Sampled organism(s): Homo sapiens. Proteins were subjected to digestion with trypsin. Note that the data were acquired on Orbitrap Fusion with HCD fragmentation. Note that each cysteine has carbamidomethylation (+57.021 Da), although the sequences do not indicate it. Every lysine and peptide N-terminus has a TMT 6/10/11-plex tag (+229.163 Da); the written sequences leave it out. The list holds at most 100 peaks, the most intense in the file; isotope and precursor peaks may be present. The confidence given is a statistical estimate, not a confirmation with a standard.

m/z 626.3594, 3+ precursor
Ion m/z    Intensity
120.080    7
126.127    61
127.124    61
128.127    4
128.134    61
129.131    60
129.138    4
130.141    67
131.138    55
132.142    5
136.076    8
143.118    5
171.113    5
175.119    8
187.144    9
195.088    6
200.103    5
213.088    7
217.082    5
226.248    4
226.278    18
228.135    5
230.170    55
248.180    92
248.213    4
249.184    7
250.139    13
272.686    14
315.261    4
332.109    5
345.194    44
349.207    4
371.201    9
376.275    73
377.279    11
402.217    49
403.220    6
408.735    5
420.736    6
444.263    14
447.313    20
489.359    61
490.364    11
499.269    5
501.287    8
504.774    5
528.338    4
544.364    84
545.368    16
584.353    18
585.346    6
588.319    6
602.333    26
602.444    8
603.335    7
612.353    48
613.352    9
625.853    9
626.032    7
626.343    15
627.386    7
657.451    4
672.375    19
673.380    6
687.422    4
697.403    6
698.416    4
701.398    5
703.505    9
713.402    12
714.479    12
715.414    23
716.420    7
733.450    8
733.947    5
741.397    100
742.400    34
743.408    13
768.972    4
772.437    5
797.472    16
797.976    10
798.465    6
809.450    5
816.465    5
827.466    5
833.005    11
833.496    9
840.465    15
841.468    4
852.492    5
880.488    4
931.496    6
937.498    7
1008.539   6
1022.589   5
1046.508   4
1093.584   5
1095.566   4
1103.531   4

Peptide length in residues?
Peptide length = 14 residues.

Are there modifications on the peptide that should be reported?
Yes. What should be reported: deamidation on N7.

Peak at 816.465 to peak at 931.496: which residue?
The step is 115.031; asparagine (N) with deamidation has residue mass 115.027 and matches it.

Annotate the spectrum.
126.127: tag reporter | 127.124: tag reporter | 128.127: tag reporter | 128.134: tag reporter | 129.131: tag reporter | 129.138: tag reporter | 130.141: tag reporter | 131.138: tag reporter | 132.142: tag reporter isotope | 230.170: whole tag | 332.109: internal TN(deam)D | 376.275: y1 | 377.279: y1 isotope | 402.217: b2 | 403.220: b2 isotope | 489.359: y2 | 490.364: y2 isotope | 501.287: b3 | 602.333: b4 | 602.444: y3 | 603.335: b4 isotope | 687.422: a5 | 697.403: b5-H2O | 715.414: b5 | 716.420: b5 isotope | 798.465: b6-H2O | 816.465: b6 | 931.496: b7 | 1046.508: b8 | 1103.531: b9

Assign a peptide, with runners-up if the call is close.
GDVTITN(deam)DGATILK
Est. probability: 0.98

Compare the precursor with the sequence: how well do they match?
Theoretical m/z = 626.3592, thus error = +0.2 ppm.

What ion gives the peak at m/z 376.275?
m/z 376.275 is due to y1, that is, the last residue (K), charge 1+.

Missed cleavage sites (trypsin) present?
No missed sites.